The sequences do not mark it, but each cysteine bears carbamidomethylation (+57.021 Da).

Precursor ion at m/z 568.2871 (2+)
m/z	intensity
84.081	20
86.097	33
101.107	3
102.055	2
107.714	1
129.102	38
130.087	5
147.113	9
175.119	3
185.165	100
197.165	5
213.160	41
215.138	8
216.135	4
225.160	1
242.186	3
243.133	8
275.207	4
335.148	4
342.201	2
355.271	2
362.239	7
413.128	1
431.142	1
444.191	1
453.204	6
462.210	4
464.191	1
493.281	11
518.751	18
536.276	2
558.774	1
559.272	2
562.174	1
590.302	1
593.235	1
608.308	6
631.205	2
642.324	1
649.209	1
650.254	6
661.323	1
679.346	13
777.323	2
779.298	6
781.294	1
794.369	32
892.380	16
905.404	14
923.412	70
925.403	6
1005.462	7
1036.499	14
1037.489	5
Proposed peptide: VLEDADMSKK
Reliability: 0.99
Modifications: none | Molecular formula: C47H82N12O18S | Share of listed intensity explained: 85% | Bond coverage: 9 of 9 | Source protein: Delta-aminolevulinic acid dehydratase (100120866, A0A7M7G5S9)
Ions assigned:
a2 185.165
y8 923.412
b2 213.160
y1-H2O 129.102
immonium L/I 86.097
y7 794.369
immonium K-NH3 84.081
y9(2+) 518.751
y8-H2O 905.404
y9 1036.499
y6 679.346
y4 493.281
y1 147.113
int(LE) 243.133
int(LE-CO) 215.138
y3 362.239
y5 608.308
y8-H2O(2+) 453.204
y1-NH3 130.087
int(SK) 216.135
y2 275.207
y8(2+) 462.210
immonium K 101.107
immonium E 102.055
b3 342.201
int(EDAD) 431.142
y5-H2O 590.302

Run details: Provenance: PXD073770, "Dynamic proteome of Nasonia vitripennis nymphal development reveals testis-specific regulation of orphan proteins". This one is from Nasonia vitripennis. Proteomic profiling of heads, legs and testes of Nasonia vitripennis males across four successive pupal stages (white, red-eyed white, bicolor, black nymph), with a focus on testis differentiation. Each tissue and stage was sampled as three independent pools of 64 wasps. Digestion enzyme: trypsin. Data were collected on Q Exactive HF.